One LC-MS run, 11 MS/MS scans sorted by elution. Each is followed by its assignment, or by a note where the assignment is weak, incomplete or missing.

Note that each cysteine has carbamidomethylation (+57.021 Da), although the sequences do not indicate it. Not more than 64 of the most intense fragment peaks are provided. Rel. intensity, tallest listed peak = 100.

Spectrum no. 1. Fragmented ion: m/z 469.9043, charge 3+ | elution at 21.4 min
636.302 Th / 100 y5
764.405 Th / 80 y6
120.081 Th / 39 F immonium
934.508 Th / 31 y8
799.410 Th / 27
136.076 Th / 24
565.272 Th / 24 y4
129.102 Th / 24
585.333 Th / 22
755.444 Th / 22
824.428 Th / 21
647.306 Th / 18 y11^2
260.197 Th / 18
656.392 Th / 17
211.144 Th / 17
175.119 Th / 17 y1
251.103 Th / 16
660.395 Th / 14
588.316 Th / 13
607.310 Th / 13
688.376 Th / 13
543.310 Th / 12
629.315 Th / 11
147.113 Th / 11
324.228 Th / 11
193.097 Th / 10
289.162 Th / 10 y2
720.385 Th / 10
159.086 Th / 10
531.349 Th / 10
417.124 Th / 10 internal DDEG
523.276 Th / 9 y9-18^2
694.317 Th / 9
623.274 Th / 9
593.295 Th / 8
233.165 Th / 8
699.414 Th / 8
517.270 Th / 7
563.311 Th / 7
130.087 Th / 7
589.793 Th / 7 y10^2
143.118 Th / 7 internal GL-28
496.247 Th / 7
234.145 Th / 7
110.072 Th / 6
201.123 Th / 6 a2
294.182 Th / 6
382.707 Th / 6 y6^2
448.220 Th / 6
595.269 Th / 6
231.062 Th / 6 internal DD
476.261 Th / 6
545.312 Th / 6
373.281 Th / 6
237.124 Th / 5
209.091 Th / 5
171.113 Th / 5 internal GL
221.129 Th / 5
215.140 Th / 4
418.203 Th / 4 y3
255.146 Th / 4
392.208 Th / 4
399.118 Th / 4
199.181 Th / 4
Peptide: IDDEGLKAFENR at M+1 (99%)
Intensity explained: 43%
Protein: MPN domain-containing protein (PPAR00522_LOCUS19706, A0A7S0VFW5)
Order taken from the database: D3-E4, G5-L6

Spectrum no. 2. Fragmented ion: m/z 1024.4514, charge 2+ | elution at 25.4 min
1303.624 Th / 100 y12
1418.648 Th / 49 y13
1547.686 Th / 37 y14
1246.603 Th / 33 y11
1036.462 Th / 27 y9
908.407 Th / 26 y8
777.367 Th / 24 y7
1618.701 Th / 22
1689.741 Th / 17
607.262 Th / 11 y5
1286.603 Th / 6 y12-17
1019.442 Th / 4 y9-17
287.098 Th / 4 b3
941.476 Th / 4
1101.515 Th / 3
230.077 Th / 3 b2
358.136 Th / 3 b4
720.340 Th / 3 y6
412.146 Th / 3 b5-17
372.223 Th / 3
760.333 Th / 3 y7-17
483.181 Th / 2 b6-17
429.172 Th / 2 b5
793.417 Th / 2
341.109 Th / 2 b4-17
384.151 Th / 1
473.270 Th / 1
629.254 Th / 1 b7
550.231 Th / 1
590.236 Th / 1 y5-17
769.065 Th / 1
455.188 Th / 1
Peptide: NDGAAAEDGPIQMGLGTNCR at M+1 (99%)
Intensity explained: 86%
Protein: glucose-1-phosphate adenylyltransferase (PPAR00522_LOCUS6179, A0A6U0V060)
Order taken from the database: N1-D2, P10-I11, G16-R20

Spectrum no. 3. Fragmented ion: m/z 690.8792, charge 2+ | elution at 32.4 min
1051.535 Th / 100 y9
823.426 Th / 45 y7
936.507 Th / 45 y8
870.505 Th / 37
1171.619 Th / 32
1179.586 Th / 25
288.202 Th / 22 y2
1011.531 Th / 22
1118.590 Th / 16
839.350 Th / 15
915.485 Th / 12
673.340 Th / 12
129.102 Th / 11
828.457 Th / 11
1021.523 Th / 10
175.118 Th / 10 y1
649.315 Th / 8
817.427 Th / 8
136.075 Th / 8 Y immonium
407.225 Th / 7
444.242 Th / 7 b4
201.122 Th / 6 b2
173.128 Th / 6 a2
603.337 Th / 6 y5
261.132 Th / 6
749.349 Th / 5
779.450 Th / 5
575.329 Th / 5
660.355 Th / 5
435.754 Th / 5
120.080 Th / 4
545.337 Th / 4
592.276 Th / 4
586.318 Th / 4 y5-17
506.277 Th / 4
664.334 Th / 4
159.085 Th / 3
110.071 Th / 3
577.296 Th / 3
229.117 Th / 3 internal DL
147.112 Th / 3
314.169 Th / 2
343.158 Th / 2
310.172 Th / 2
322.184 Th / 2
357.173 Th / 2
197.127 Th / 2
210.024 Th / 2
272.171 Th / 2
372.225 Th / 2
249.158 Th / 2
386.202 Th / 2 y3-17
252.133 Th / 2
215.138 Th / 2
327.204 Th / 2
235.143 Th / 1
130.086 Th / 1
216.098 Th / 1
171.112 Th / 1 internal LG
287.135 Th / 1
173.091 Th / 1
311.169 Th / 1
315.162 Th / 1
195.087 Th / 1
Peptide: SLKDLGYSLDIR at M+1 (99%)
Intensity explained: 45%
Protein: Dolichyl-diphosphooligosaccharide--protein glycosyltransferase 48 kDa subunit (PPAR00522_LOCUS204, A0A7S0YD16)
Order taken from the database: S1-L2, G6-Y7, S8-D10

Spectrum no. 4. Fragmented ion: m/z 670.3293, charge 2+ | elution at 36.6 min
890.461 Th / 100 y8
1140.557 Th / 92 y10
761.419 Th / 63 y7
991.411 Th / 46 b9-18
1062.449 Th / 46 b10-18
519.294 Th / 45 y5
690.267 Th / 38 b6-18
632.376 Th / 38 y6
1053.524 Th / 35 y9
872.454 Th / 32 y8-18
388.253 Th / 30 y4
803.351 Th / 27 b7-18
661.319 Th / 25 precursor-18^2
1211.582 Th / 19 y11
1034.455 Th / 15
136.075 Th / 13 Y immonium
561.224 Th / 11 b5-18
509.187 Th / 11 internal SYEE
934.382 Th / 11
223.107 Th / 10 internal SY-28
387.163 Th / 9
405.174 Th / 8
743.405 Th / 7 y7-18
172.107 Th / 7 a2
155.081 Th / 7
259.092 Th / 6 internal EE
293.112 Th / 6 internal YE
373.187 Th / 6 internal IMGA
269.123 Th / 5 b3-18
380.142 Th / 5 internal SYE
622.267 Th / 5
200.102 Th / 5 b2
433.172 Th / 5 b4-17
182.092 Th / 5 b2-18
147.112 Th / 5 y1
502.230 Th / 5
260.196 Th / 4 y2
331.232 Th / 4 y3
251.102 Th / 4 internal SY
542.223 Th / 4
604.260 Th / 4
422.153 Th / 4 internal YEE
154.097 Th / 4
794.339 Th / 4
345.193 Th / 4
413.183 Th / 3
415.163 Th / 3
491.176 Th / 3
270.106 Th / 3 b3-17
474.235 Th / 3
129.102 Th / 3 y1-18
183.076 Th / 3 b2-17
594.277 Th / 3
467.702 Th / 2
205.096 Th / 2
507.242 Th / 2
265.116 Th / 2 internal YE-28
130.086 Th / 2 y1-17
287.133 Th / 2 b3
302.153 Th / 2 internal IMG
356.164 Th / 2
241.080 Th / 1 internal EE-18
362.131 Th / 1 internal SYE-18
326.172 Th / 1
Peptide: QASYEEIMGALK (75%) / anything else (25%)

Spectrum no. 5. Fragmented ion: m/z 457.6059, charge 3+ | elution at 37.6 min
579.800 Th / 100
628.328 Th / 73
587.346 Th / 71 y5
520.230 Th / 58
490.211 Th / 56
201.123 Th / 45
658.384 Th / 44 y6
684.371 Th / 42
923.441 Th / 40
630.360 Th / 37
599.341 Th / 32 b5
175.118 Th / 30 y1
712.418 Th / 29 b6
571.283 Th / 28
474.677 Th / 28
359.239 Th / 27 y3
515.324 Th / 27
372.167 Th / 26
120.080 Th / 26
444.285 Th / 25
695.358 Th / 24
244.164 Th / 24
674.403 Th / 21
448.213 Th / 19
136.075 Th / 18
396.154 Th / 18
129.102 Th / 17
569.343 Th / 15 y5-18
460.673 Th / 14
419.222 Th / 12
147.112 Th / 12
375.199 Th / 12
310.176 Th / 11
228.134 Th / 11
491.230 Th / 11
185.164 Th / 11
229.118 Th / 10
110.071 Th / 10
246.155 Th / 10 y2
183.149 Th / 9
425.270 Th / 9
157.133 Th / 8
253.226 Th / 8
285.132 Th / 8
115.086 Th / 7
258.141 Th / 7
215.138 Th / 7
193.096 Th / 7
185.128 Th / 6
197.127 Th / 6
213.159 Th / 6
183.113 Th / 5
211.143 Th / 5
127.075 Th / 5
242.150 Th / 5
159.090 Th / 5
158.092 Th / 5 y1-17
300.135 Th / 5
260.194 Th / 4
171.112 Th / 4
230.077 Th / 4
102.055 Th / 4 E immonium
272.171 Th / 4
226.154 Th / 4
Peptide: KLVEELAEVIAR at M+1 (99%)
Intensity explained: 21%
Protein: DUF7906 domain-containing protein (PPAR00522_LOCUS128, A0A7S0YD02)
Order taken from the database: K1-E5, E8-V9

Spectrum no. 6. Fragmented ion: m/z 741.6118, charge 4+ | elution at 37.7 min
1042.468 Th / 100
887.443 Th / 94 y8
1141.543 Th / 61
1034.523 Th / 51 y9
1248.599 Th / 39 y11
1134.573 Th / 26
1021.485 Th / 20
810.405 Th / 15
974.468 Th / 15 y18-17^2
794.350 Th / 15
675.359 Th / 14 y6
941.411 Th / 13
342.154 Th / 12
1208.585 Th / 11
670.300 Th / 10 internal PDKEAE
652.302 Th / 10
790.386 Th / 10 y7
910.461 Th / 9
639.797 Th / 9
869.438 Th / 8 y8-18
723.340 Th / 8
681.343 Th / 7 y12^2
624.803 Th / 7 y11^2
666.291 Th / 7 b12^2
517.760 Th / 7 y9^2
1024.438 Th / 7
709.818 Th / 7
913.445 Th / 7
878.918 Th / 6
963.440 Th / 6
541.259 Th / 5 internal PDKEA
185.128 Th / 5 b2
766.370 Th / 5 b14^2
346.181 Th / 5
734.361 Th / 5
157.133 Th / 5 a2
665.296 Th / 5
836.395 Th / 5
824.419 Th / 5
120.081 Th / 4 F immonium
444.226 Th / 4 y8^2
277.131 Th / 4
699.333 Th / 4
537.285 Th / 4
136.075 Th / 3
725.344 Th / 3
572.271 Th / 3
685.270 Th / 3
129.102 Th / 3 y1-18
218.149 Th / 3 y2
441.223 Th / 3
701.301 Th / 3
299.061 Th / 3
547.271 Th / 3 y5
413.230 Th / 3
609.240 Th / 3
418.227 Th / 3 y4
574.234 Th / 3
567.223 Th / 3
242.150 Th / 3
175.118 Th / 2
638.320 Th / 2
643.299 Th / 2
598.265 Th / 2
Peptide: LAIQFAHAM(ox)GCDVTAIDVFPDKEAEAK (90%)
Intensity explained: 42%
Protein: Enoyl reductase (ER) domain-containing protein (PPAR00522_LOCUS15430, A0A7S0VAU5)
Specificity: one end was not made by the enzyme
Order taken from the database: L1-A2, I3-D12, V13-T14, D17-V18, A24-E25, A26-K27

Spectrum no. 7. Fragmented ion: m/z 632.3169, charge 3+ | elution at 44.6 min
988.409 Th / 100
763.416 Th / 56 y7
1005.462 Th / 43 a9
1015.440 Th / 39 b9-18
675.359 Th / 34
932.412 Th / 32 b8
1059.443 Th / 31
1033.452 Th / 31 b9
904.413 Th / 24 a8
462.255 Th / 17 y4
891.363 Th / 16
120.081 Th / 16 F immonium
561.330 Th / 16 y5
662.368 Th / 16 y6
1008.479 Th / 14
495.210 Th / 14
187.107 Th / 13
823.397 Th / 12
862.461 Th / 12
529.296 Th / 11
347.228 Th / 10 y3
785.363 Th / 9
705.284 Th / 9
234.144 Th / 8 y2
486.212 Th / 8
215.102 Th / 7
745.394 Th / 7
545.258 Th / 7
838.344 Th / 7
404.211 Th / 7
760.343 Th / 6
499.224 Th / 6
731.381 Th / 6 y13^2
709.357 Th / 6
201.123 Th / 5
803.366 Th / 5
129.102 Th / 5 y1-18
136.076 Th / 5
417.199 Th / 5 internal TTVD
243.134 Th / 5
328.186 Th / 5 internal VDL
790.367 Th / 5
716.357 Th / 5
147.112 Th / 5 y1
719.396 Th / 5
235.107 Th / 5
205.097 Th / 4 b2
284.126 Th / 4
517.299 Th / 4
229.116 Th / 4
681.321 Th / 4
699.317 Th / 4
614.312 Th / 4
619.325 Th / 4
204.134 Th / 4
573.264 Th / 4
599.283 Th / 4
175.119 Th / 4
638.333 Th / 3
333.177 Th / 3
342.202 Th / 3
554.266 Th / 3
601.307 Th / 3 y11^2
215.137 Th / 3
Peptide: FGTQIFSETVTTVDLSK plus a sodium ion in place of a proton (+21.982 Da), site not determined (90%)
Protein: Thioredoxin reductase (PPAR00522_LOCUS14287, A0A7S0V3V0)

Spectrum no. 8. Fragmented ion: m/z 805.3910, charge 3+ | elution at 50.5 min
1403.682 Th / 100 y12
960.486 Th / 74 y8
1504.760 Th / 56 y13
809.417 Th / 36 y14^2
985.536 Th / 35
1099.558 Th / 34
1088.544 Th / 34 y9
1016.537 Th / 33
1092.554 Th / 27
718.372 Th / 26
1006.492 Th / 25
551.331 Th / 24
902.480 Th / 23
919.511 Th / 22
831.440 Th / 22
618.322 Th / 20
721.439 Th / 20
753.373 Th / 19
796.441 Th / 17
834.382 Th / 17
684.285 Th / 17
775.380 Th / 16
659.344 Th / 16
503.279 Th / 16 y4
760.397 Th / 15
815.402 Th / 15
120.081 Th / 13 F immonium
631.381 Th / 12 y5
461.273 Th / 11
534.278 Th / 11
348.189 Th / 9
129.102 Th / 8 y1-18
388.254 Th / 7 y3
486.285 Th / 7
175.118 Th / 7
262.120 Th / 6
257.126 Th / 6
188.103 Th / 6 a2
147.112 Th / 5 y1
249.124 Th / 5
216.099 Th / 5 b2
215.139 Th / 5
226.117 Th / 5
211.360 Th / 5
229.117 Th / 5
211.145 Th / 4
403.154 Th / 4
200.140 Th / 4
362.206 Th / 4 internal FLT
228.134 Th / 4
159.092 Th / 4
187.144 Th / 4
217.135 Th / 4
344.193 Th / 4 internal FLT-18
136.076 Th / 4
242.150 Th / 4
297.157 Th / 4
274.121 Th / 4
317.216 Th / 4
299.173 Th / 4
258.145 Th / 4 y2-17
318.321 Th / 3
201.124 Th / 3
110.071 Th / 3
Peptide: NTN(deam)GFNFLTSDIQEEAKDLQK at M+1 (70%) / NTNGFN(deam)FLTSDIQEEAKDLQK at M+1 (10%) / NTNGFNFLTSDIQEEAKDLQK at M+2 (5%)
The extra dalton could be deamidation or an isotope peak.
Protein: Methyltransferase FkbM domain-containing protein (PPAR00522_LOCUS21327, A0A7S0VJY9)

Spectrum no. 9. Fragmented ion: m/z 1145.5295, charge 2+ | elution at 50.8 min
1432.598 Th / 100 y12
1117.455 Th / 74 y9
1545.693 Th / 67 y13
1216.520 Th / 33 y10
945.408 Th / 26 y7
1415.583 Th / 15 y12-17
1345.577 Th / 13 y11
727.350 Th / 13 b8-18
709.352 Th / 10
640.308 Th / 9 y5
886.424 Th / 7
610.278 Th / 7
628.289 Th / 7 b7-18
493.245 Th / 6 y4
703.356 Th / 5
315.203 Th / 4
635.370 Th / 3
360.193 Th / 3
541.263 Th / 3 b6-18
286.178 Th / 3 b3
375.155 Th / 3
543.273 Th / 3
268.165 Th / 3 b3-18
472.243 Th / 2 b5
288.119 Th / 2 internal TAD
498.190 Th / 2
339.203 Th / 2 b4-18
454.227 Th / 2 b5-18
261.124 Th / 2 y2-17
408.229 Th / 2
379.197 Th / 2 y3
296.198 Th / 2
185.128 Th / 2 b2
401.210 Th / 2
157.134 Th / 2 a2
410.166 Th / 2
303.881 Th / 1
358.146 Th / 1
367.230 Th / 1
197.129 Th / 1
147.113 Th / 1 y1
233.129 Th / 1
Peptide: ALTADSSVISEVGDSW(diox)FNTMK (85%) / anything else (15%)
Intensity explained: 87%
Protein: pyruvate decarboxylase (PPAR00522_LOCUS19080, A0A7S0VED7)
Order taken from the database: A1-L2, A4-D5, S6-V8, G13-D14, S15-W16, T19-M20

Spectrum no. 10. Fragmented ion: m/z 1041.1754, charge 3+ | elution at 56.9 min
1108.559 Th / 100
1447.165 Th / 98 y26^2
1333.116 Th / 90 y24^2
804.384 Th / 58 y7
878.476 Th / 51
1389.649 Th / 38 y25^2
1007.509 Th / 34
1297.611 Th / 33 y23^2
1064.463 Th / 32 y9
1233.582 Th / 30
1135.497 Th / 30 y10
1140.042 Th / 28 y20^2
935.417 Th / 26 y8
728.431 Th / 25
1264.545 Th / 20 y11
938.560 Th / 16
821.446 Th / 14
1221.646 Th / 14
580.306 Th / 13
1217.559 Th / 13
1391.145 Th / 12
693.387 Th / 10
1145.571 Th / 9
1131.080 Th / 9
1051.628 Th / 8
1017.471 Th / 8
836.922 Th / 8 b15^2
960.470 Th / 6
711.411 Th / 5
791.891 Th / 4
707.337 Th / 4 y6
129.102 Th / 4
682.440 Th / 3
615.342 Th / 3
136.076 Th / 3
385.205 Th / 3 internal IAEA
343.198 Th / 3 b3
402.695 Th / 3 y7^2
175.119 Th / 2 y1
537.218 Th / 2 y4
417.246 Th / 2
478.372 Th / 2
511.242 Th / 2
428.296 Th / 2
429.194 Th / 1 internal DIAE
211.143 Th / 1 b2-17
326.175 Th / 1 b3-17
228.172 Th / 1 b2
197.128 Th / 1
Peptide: VKDIAEADFGRLELDLAEAEMPGLMACR at M+1 (99%)
Intensity explained: 55%
Protein: Adenosylhomocysteinase (PPAR00522_LOCUS1099, A0A7S0UR49)
Order taken from the database: V1-K2, E6-D8, F9-D15, L16-A17, G23-L24, M25-C27

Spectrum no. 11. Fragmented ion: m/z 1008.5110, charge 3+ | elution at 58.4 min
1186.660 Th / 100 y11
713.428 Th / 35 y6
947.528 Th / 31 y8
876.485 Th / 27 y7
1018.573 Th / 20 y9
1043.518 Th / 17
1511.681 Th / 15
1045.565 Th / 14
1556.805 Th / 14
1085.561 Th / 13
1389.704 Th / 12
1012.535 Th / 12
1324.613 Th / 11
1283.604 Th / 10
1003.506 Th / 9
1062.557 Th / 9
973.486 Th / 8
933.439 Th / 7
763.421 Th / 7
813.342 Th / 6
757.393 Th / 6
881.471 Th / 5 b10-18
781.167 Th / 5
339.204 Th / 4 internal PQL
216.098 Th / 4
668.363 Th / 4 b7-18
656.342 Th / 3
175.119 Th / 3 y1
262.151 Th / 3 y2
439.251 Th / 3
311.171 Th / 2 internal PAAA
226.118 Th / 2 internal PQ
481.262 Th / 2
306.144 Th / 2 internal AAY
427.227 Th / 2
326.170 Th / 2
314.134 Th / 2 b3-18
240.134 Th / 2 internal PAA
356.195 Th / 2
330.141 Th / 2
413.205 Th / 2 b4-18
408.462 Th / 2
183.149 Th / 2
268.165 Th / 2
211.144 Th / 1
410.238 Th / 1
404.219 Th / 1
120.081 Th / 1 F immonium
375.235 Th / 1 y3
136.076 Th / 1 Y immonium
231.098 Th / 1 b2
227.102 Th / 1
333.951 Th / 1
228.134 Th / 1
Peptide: TETVLAAAAAAATSEEFSDPAAAYPQLISR at M+1 (90%)
Intensity explained: 55%
Protein: Uncharacterized protein (PPAR00522_LOCUS14333, A0A7S0VCV6)
Order taken from the database: T1-E2, T3-D19, P20-A21, P25-L27

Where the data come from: Origin (species): Polytomella sp. SAG 198.80. Experimental condition: strain: SAG 198.80; material: cells; medium: HBP medium with butyrate (1 gC/L); time: exponential growth phase. Enzymatic digestion was performed using trypsin. For these measurements the instrument was Q Exactive HF.